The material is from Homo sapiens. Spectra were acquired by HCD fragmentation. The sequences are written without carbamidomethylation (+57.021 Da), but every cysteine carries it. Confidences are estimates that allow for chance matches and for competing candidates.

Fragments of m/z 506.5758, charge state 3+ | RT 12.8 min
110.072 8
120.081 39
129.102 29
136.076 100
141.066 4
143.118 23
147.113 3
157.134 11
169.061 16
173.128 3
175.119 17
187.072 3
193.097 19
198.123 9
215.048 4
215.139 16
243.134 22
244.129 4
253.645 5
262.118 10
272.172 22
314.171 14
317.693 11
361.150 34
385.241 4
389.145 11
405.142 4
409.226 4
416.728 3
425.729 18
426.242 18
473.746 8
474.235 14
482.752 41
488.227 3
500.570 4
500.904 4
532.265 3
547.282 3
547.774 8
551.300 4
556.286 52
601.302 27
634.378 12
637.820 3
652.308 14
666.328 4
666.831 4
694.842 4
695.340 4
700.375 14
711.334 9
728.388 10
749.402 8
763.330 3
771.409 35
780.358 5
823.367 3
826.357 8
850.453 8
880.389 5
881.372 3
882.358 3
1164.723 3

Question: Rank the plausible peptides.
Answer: {"EGGYFNTDKPHPR": 0.99}

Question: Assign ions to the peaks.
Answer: 110.072 immonium H | 120.081 immonium F | 136.076 immonium Y | 169.061 b2-H2O | 175.119 y1 | 187.072 b2 | 244.129 DK internal | 253.645 y4^2 | 262.118 FN internal | 272.172 y2 | 317.693 y5^2 | 389.145 b4-H2O | 409.226 y3 | 416.728 y7-H2O^2 | 425.729 y7^2 | 473.746 y8-H2O^2 | 474.235 y8-NH3^2 | 482.752 y8^2 | 500.570 precursor-H2O^3 | 500.904 precursor-NH3^3 | 547.282 y9-H2O^2 | 547.774 y9-NH3^2 | 556.286 y9^2 | 634.378 y5 | 637.820 y10^2 | 666.328 y11^2 | 666.831 y11^2+i | 694.842 y12^2 | 695.340 y12^2+i | 749.402 y6 | 850.453 y7

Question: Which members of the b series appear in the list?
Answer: b2.

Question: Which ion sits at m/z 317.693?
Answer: m/z 317.693 is due to y5^2, that is, the last 5 residues (KPHPR), charge 2+.